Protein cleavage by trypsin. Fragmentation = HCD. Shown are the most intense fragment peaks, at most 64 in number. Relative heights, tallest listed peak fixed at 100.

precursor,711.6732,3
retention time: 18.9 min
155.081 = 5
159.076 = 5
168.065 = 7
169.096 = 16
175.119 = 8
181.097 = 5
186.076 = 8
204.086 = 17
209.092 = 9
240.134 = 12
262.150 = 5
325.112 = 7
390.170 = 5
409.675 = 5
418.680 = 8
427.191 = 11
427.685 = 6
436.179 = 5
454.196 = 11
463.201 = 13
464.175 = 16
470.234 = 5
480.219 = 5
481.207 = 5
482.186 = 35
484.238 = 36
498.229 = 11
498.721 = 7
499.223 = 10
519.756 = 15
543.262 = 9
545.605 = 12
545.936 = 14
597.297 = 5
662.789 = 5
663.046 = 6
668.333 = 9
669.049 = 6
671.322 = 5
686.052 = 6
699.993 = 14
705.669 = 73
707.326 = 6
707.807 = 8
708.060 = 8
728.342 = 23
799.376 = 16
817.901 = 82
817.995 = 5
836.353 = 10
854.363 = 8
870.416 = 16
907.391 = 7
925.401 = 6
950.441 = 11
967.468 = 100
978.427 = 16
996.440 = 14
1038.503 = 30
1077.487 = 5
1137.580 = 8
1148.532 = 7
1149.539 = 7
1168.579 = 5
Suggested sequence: QPDGTPGGSGAAVAPAAGQGSHSR
Conf.: 99%
Mods: none; Formula: C86H137N31O33; Calculated mass: 2131.9995 Da; Mass error: -0.8 ppm; Matched intensity: 70%; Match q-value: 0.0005; Observed mass: 2131.998 Da
What each peak is: 967.468 (y10) | 817.901 (y19(2+)) | 705.669 (prec-18(3+)) | 484.238 (y10(2+)) | 482.186 (b5-17) | 1038.503 (y11) | 728.342 (y7) | 978.427 (b12-18) | 870.416 (y9) | 169.096 (internal-AP) | 799.376 (y8) | 519.756 (y11(2+)) | 996.440 (b12) | 240.134 (internal-APA) | 950.441 (y10-17) | 427.191 (internal-PGGSGA) | 836.353 (b10-18) | 543.262 (y5) | 209.092 (b2-17) | 175.119 (y1) | 854.363 (b10) | 1137.580 (y12) | 1149.539 (b14-18 isotope) | 907.391 (b11-18) | 1148.532 (b14-18) | 925.401 (b11) | 671.322 (y6) | 159.076 (internal-GT) | 481.207 (b5-18) | 1077.487 (b13-18) | 155.081 (internal-PG) | 262.150 (y2)